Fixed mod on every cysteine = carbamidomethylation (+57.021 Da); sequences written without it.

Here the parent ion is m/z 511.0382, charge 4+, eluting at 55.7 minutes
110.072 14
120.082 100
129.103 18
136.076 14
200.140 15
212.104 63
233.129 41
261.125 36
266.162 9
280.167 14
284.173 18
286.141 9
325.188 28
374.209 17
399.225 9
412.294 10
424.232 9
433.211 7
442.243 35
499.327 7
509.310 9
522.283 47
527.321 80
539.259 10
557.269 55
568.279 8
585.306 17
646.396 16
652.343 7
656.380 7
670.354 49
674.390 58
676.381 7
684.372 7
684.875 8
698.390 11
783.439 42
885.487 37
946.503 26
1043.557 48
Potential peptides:
  KLGLDFPNLPYLIDGTHK, 0.99
PTMs: none | Elemental formula: C96H149N23O26 | Monoisotopic mass: 2040.1044 Da | Mass error: +9.4 ppm | Explained intensity: 96% | Bond coverage: 12 of 17 | Protein's organism: Homo sapiens | Stretches of unproven order: K1-L4, G15-T16, H17-K18
Peak assignments:
110.072	imm(H)
120.082	imm(F)
129.103	y1-H2O
136.076	imm(Y)
212.104	internal PN
233.129	internal PY-CO
261.125	internal PY
266.162	y2-H2O
284.173	y2
286.141	internal GLD
325.188	internal PNL
374.209	internal LPY
399.225	internal LGLD
412.294	b4
424.232	y11³⁺
433.211	internal GLDF
442.243	y4
499.327	a5
509.310	b5-H2O
522.283	y9²⁺
527.321	b5
539.259	y5-H2O
557.269	y5
585.306	internal PNLPY
646.396	a6
652.343	y6-H2O
656.380	b6-H2O
670.354	y6
674.390	b6
684.372	y12²⁺
684.875	y12²⁺+i
698.390	internal PNLPYL
783.439	y7
885.487	b8
946.503	y8
1043.557	y9

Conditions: The sample was sourced from Homo sapiens. The peptide ions were fragmented by HCD.